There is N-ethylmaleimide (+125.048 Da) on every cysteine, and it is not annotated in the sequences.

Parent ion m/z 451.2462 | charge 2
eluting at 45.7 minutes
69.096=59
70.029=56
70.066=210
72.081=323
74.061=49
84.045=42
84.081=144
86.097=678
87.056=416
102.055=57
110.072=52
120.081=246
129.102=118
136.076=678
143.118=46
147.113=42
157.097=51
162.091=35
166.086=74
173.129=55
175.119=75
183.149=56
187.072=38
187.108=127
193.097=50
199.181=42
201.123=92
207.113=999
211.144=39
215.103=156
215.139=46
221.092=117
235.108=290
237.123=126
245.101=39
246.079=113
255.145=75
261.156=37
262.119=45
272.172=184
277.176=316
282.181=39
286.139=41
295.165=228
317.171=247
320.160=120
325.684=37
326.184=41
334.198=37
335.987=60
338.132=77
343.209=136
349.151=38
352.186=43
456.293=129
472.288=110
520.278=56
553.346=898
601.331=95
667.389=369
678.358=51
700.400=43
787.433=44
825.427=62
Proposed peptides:
1. SFNPIAPR (probable, 90%)
PTMs: none
Molecular formula: C41H64N12O11
Calculated monoisotopic mass: 900.4818 Da
Share of listed intensity explained: 56%
Cleavages seen: 6 of 7
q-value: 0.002
Precursor neutral mass: 900.478 Da
Peptide ends: one end was not made by the enzyme
Residues the ladder does not order: S1-F2
Marked peaks:
* 175.12 = y1
* 272.17 = y2
* 343.21 = y3
* 456.29 = y4
* 553.35 = y5
* 277.18 = y5^2
* 667.39 = y6
* 334.20 = y6^2
* 235.11 = b2
* 349.15 = b3
* 255.15 = y2-17
* 326.18 = y3-17
* 325.68 = y6-17^2
* 207.11 = a2
* 183.15 = internal PI-28
* 211.14 = internal PI
* 262.12 = internal FN
* 282.18 = internal PIA
* 70.07 = imm(P)
* 86.10 = imm(L/I)
* 87.06 = imm(N)
* 120.08 = imm(F)

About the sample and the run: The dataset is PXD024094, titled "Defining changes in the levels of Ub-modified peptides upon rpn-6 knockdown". Organism: Caenorhabditis elegans. Conditions of this sample: material: whole worms; genotype: wild type; time: day 5 of adulthood; extract: diGly (K-ε-GG) peptide enrichment; treatment: vector RNAi (control). The sample was digested using trypsin. Tandem mass spectra were obtained on Q Exactive HF by means of HCD fragmentation.